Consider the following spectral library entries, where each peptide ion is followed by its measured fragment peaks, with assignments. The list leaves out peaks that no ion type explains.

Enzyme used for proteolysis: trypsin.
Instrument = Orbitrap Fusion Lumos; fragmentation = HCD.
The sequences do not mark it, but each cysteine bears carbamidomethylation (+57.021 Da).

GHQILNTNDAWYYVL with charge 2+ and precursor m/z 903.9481
136.0760 ... 1000 immonium Y
159.0920 ... 738 immonium W
195.0880 ... 134 b2
216.0983 ... 90 NT internal
228.1349 ... 43 LN internal
230.0777 ... 36 ND internal
231.1707 ... 133 y2
235.1445 ... 300 YV-CO internal
258.1245 ... 43 AW internal
263.1395 ... 135 YV internal
299.1395 ... 203 YY-CO internal
301.1141 ... 30 NDA internal
305.1325 ... 31 b3-H2O
322.1559 ... 84 WY-CO internal
323.1464 ... 251 b3
327.1344 ... 168 YY internal
331.1259 ... 49 TND internal
350.1507 ... 84 WY internal
373.1507 ... 27 DAW internal
408.2363 ... 31 a4
436.2311 ... 205 b4
445.1682 ... 46 NTND internal
497.2418 ... 57 b9 2+
549.3155 ... 160 b5
617.2889 ... 45 b11-NH3 2+
663.3585 ... 86 b6
764.4081 ... 41 b7
861.4304 ... 33 b8-NH3
878.4523 ... 30 b8
993.4773 ... 116 b9
1036.5192 ... 43 a10
1046.5044 ... 58 b10-H2O
1047.4834 ... 113 b10-NH3
1064.5137 ... 538 b10
1222.6008 ... 71 a11
1233.5676 ... 84 b11-NH3
1250.5919 ... 281 b11
1396.6373 ... 40 b12-NH3
1413.6558 ... 123 b12
1576.7114 ... 28 b13
Match confidence: 0.99